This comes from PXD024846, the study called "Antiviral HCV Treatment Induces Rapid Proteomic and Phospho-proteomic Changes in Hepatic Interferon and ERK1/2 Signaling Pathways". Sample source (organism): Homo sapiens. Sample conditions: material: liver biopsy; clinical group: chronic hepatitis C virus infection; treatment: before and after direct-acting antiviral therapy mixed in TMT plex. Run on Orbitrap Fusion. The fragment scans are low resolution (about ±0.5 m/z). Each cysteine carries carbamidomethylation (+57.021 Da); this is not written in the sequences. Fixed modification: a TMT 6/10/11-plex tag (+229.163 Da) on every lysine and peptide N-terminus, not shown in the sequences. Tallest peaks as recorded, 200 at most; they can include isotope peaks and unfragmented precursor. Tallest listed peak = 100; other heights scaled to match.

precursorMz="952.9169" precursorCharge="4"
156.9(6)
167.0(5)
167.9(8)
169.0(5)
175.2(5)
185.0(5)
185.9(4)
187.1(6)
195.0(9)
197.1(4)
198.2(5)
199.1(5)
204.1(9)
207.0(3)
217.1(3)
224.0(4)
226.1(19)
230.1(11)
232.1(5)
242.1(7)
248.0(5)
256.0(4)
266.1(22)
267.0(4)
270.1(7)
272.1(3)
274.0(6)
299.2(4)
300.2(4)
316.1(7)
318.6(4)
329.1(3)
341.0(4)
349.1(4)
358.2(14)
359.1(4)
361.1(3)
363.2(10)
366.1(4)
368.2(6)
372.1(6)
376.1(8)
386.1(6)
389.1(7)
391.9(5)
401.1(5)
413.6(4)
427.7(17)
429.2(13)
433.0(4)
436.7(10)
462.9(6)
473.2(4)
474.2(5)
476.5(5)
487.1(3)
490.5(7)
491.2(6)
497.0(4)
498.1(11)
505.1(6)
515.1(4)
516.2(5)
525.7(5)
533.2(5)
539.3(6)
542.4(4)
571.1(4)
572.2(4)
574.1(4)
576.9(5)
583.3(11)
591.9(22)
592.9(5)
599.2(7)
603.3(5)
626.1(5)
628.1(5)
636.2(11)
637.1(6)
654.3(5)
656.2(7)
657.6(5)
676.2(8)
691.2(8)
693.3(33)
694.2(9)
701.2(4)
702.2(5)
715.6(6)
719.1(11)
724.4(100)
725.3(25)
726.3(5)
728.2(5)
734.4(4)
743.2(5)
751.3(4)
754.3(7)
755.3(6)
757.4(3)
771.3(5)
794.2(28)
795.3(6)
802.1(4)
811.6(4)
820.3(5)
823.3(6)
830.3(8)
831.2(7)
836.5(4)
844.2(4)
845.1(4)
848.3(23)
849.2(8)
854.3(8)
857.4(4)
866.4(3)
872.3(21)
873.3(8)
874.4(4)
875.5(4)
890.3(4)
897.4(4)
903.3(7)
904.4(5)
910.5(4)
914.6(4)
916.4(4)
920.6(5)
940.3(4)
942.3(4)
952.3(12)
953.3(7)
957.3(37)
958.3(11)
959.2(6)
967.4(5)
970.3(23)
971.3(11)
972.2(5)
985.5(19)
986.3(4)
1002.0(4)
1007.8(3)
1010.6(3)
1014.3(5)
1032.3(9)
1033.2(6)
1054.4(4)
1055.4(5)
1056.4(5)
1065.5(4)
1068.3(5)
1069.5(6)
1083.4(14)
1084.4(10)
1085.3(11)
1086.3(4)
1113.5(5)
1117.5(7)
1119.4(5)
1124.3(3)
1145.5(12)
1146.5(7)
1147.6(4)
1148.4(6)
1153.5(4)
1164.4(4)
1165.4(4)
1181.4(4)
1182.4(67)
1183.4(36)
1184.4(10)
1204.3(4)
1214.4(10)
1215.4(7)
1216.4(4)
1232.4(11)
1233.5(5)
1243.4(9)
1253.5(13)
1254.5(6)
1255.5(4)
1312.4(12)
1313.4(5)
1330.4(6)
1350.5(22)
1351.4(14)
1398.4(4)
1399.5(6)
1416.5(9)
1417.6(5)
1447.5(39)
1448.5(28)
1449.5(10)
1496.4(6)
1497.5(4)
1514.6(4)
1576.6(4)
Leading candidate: QAS(ph)TGSELCSPSPGSGSFGEEPPAPQYTGPFCGR
Reliability: 0.85
Other possibilities: QAST(ph)GSELCSPSPGSGSFGEEPPAPQYTGPFCGR, probability 0.10
The site of the modification is ambiguous.
Modified residues: phosphorylation on S3
Formula: C156[13C]4H240N42[15N]O59PS2
Matched intensity: 45%
Protein match: SAM and SH3 domain-containing protein 3 (SASH3, O75995)
Taxon: Homo sapiens
Residues whose order the peaks leave open: S3-G5, S6-E7, P11-S12, P13-E20, P30-C32, G33-R34
Marked peaks (first sequence): y13++ 724.4 | y10+ 1182.4 | y13+ 1447.5 | y8+ 957.3 | y10+ M+1 1183.4 | y6+ 693.3 | y13+ M+1 1448.5 | y7+ 794.2 | b7+ 970.3 | y10++ 591.9 | y12+ 1350.5 | b7-H3PO4+ 872.3 | b8-H3PO4+ 985.5 | b8+ 1083.4 | y12+ M+1 1351.4 | b1+ 358.2 | y11+ 1253.5 | b2+ 429.2 | b10-H2O+ 1312.4 | b9-H3PO4+ 1145.5 | b10-H3PO4+ 1232.4 | y8+ M+1 958.3 | y9+ 1085.3 | y5+ 636.2 | b7+ M+1 971.3 | b3-H3PO4+ 498.1 | b8+ M+1 1084.4 | y6+ M+1 694.2 | b9+ 1243.4 | b7-H3PO4+ M+1 873.3 | b9-H3PO4+ M+1 1146.5 | b4-H3PO4+ 599.2 | b5+ 754.3 | b5-H3PO4+ 656.2 | b6-H2O+ 823.3 | y5+ M+1 637.1 | b10+ 1330.4 | y11+ M+1 1254.5 | y7+ M+1 795.3 | y2+ 232.1 | b10-H3PO4+ M+1 1233.5 | b8-H3PO4+ M+1 986.3 | y9+ M+1 1086.3 | b12+ 1514.6 | b1+ M+1 359.1 | y14+ 1576.6